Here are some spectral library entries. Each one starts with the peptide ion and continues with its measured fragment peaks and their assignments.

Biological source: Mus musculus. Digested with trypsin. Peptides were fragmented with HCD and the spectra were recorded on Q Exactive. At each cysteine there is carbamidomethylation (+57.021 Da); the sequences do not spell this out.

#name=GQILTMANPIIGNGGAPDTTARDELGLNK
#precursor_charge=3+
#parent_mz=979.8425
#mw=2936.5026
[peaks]
226.1547 | 2
229.2290 | 4
261.1557 | 10 y2
268.1658 | 3
283.1373 | 3
287.1342 | 3
297.1565 | 4
299.1719 | 42 b3
325.1884 | 3 int NPI
328.2219 | 3 int ILT
343.2345 | 4
358.2088 | 3
367.2325 | 4
400.2154 | 4
412.2571 | 5 b4
417.2193 | 3 int LTMA
431.2608 | 5 y4
482.2578 | 3
485.3080 | 3
496.2868 | 3
513.2438 | 4
531.2621 | 3
544.3478 | 3 y5
623.3304 | 3
626.3311 | 5 b6-H2O
627.3235 | 3 b6-NH3
644.3457 | 3 b6
673.3911 | 3 y6
680.3583 | 2
697.3698 | 5 b7-H2O
698.3482 | 3 b7-NH3
704.0397 | 3
715.3737 | 14 b7
715.8628 | 4
724.3710 | 2
741.3906 | 3
807.9080 | 9 y16^2+
811.4114 | 5 b8-H2O
812.3997 | 5 b8-NH3
829.4314 | 4 b8
830.4230 | 3
831.4199 | 3
856.4384 | 3
862.1014 | 18
864.9397 | 2 y17^2+
865.4246 | 5
869.4197 | 4
876.4572 | 3
888.3778 | 3
893.4442 | 42 y18^2+
903.4406 | 3
912.4860 | 3
949.9792 | 12 y19^2+
950.4768 | 16 y19^2+ isotope
951.4442 | 3
963.4449 | 3
969.1451 | 3
973.4683 | 3
974.1694 | 4 p-NH3^3+
974.4911 | 8
975.1500 | 9
976.2756 | 3
981.4671 | 16
982.5037 | 3
1006.5066 | 9 y20^2+
1016.9878 | 3
1037.5178 | 3
1046.5446 | 12 y21-NH3^2+
1052.0339 | 3
1055.0542 | 100 y21^2+
1092.6343 | 3
1103.0642 | 3 y22-H2O^2+
1110.5259 | 3
1112.0737 | 38 y22^2+
1135.5520 | 3
1139.0856 | 4 y23-NH3^2+
1147.5958 | 40 y23^2+
1149.0819 | 4
1156.5746 | 4
1159.0765 | 4
1192.9133 | 3
1205.0800 | 3
1213.1191 | 17 y24^2+
1217.6499 | 9 y11
1255.6311 | 9
1261.5773 | 3
1263.6495 | 48 y25^2+
1264.1333 | 50
1265.6112 | 4
1292.6476 | 5
1311.6689 | 4 y26-NH3^2+
1313.1589 | 4
1320.1882 | 24 y26^2+
1320.6731 | 31
1376.7103 | 12 y27^2+
1429.7363 | 16 y13
1430.7162 | 9
1614.8059 | 5 y16
1785.8701 | 11 y18
1898.9542 | 9 y19
$$$$
Confidence: secure

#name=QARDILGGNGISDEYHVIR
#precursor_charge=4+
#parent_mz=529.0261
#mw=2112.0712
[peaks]
147.1132 | 19
155.0822 | 6
171.1132 | 10 int LG
172.0721 | 16 int GN
173.0925 | 9
175.1195 | 26 y1
185.1652 | 19 int VI-CO
191.1202 | 8
201.1241 | 7 int IS
203.0669 | 7 int SD
206.0997 | 20
213.1601 | 13 int VI
215.1391 | 8
216.0987 | 6
219.1499 | 8
227.1147 | 20 b4-H2O^2+
229.0935 | 14 int GGN
236.1196 | 14 b4^2+
240.1348 | 8
242.1507 | 8
245.1653 | 8
246.1817 | 7
251.1218 | 90
262.6690 | 13 y4^2+
269.6588 | 6
270.1514 | 9
278.6647 | 9
279.1176 | 17
283.6568 | 8 b5-H2O^2+
286.1150 | 16 int GGNG
288.2036 | 26 y2
292.6615 | 6 b5^2+
297.1567 | 19
326.2010 | 6
332.1065 | 10
335.2063 | 13
344.2024 | 9 y5^2+
353.1859 | 8
354.1780 | 41
382.1728 | 8
387.2721 | 34 y3
399.2472 | 7
399.7161 | 12 y6-H2O^2+
401.1780 | 14
405.1791 | 8
408.7242 | 8 y6^2+
423.2068 | 6
441.2071 | 8
446.2609 | 17
454.2023 | 21 b4-NH3
466.2366 | 16 y7^2+
471.2383 | 49 b4
471.5352 | 11
482.7509 | 11 b10-H2O^2+
500.7460 | 7 y8-H2O^2+
504.2699 | 9
509.7527 | 99 y8^2+
520.2639 | 9
524.3324 | 47 y4
524.5231 | 19 p-H2O^4+
524.7766 | 11 p-NH3^4+
539.2948 | 16 b11-H2O^2+
556.3221 | 24 a5
566.2993 | 17 y9^2+
567.2906 | 45 b5-NH3
584.3170 | 77 b5
586.3364 | 18
594.8074 | 18 y10^2+
595.3047 | 18 y10^2+ isotope
616.4045 | 7
633.3122 | 7
634.3107 | 8
640.3218 | 7 b13-H2O^2+
657.3126 | 6
669.4092 | 11 a6
672.6494 | 6
680.3779 | 15 b6-NH3
687.3898 | 29 y5
690.3477 | 11
697.4007 | 30 b6
699.8486 | 6 y13-H2O^2+
700.3319 | 13 y13-NH3^2+
706.2947 | 26
708.3598 | 20
708.8478 | 15 y13^2+
731.2942 | 6
733.3866 | 19
746.3951 | 16
754.4229 | 10 b7
779.3958 | 98
794.4237 | 7 b8-NH3
809.4661 | 10
811.4413 | 18 b8
816.4446 | 40 y6
859.4755 | 6
926.4642 | 42
931.4664 | 25 y7
982.5057 | 8 b10
1018.4977 | 100 y8
1188.5940 | 8 y10
$$$$
Confidence: secure

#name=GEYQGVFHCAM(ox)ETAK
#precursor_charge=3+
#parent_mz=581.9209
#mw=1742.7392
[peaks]
120.0812 | 22 imm F
124.0396 | 8
129.1026 | 33 y1-H2O
130.0497 | 2
130.0866 | 14 y1-NH3
134.9929 | 2
136.0656 | 3
136.0760 | 100 imm Y
136.0841 | 2
141.0661 | 32
143.1185 | 13
147.0439 | 3
147.1131 | 23 y1
159.0768 | 36 a2
159.0906 | 2
171.1133 | 7
173.1293 | 3
175.1195 | 2
181.0977 | 17
187.0718 | 24 b2
200.1039 | 2
200.1398 | 3 y2-H2O
201.1244 | 3 y2-NH3
218.1505 | 8 y2
221.1299 | 2
230.1123 | 2
247.1086 | 6
275.1033 | 7
285.1349 | 6 int FH
292.1292 | 23 int YQ
294.1824 | 3
297.1549 | 2
304.1294 | 2
310.1750 | 2
319.1980 | 3 y3
349.1516 | 8 int YQG
350.1344 | 3 b3
367.1668 | 3
397.2065 | 2
419.2211 | 7
441.2292 | 2
450.2068 | 2 y8-CH4SO^2+
450.7075 | 6 b8-H2O^2+
459.8763 | 3
482.2060 | 19 y8^2+
495.7773 | 2
496.2542 | 7
519.9022 | 2 y13^3+
523.7406 | 3 y9-CH4SO^2+
524.2512 | 3
545.7745 | 2
554.2986 | 11
555.7414 | 20 y9^2+
563.7902 | 2
572.2944 | 6
573.7903 | 2
601.2553 | 3
601.7863 | 25 y11-CH4SO^2+
605.2756 | 2 y10^2+
608.3151 | 6
625.3386 | 3
632.3062 | 6
633.7841 | 55 y11^2+
636.2769 | 2
636.7830 | 2
648.2958 | 2
656.8047 | 2
657.3030 | 22
664.3628 | 8
666.3132 | 8 y6
684.3651 | 3
688.8123 | 12 y12-H2O^2+
689.3004 | 38 y12-NH3^2+
697.8168 | 12 y12^2+
708.3461 | 2
708.6690 | 8
716.8597 | 3
735.3436 | 2
737.3525 | 9
738.3421 | 2
747.3503 | 15 y13-CH4SO^2+
748.8896 | 3
749.3841 | 3
757.3460 | 2
761.8383 | 5
762.3440 | 15 y7-CH4SO
763.3660 | 6
764.3490 | 2
770.3542 | 3
779.3458 | 40 y13^2+
813.8874 | 2
822.9284 | 2
826.3448 | 17 y7
899.4091 | 7 y8-CH4SO
963.4014 | 15 y8
991.4958 | 5
1046.4767 | 3 y9-CH4SO
1110.4833 | 9
1202.5687 | 2 y11-CH4SO
1267.5784 | 2
$$$$
Confidence: secure